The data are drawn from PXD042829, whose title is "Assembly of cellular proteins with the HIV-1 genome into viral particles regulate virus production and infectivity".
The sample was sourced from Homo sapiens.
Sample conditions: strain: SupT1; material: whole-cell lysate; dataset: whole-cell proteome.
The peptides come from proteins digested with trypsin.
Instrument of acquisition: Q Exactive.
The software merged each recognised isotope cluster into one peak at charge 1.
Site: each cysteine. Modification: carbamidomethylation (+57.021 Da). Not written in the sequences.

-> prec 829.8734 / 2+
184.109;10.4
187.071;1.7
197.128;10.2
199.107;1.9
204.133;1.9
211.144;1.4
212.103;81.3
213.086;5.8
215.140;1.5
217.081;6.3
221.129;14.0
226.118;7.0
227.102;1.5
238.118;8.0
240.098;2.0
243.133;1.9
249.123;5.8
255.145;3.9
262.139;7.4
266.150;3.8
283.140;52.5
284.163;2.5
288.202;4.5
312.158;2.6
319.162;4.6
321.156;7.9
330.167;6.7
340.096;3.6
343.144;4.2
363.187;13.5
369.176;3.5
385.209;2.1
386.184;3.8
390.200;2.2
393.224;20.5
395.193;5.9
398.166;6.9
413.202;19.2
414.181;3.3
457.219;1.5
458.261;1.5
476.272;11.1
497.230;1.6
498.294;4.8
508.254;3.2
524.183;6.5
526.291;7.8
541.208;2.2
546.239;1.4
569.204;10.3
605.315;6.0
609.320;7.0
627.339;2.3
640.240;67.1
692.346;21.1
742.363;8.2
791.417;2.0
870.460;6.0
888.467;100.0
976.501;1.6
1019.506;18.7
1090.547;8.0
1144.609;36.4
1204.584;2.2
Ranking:
  [-17.0265]-QDMPNAMPVSELTDK (confidence 0.99)
Modified residues: cyclisation to pyroglutamate on the N-terminus
Monoisotopic mass: 1657.7328 Da
Precursor mass error: -0.3 ppm
Backbone bonds with an ion: 10 of 14
Protein match: ADP-ribosylation factor 5 (ARF5, P84085)
Observed mass: 1657.732 Da
Ions assigned:
ion	m/z
int. PN-CO	184.109
int. PV	197.128
int. PN	212.103
int. LT	215.140
int. SE	217.081
int. EL	243.133
y2	262.139
int. PVS-H2O	266.150
int. PNA	283.140
int. PVS	284.163
int. SEL-H2O	312.158
int. SEL	330.167
b3-H2O	340.096
int. MPN	343.144
y3	363.187
int. PVSE	413.202
int. MPNA	414.181
y4-H2O	458.261
y4	476.272
int. PVSEL	526.291
a5	541.208
b5	569.204
y5	605.315
int. PVSELT	627.339
b6	640.240
y6	692.346
y7	791.417
y8-H2O	870.460
y8	888.467
y9	1019.506
y10	1090.547
y11	1204.584